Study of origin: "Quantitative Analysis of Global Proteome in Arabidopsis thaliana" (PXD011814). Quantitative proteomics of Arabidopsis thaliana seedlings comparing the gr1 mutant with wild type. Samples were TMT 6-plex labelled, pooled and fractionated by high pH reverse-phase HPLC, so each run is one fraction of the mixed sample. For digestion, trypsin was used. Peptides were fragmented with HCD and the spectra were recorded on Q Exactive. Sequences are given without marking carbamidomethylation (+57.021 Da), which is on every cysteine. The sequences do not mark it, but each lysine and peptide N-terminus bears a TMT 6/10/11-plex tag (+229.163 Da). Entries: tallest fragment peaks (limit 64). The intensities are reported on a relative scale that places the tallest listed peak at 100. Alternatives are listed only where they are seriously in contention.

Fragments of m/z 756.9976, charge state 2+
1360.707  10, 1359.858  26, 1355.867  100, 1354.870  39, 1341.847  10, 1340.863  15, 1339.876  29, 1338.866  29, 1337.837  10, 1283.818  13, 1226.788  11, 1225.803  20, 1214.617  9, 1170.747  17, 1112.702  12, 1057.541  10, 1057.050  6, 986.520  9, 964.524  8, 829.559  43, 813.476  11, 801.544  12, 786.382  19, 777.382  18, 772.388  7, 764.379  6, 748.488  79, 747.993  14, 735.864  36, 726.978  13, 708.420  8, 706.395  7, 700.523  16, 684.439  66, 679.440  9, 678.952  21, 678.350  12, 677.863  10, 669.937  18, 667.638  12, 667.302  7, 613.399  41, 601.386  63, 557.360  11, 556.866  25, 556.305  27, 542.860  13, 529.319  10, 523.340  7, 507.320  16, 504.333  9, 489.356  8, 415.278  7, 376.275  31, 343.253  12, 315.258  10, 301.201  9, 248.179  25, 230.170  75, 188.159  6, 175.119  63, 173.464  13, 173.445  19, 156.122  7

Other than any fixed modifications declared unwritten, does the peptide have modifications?
No, nothing to report.

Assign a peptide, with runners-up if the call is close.
  LKEPSVLLR (0.99)

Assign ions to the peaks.
175.12 [y1], 230.17 [cleaved tag], 315.26 [a1], 343.25 [b1], 507.32 [b5^2], 556.87 [b6^2], 613.40 [b7^2], 669.94 [b8^2], 684.44 [y6], 700.52 [b2], 747.99 [precursor-18^2], 748.49 [precursor-17^2], 801.54 [a3], 813.48 [y7], 829.56 [b3], 1112.70 [b6], 1170.75 [y8], 1225.80 [b7], 1338.87 [b8], 1339.88 [b8+i]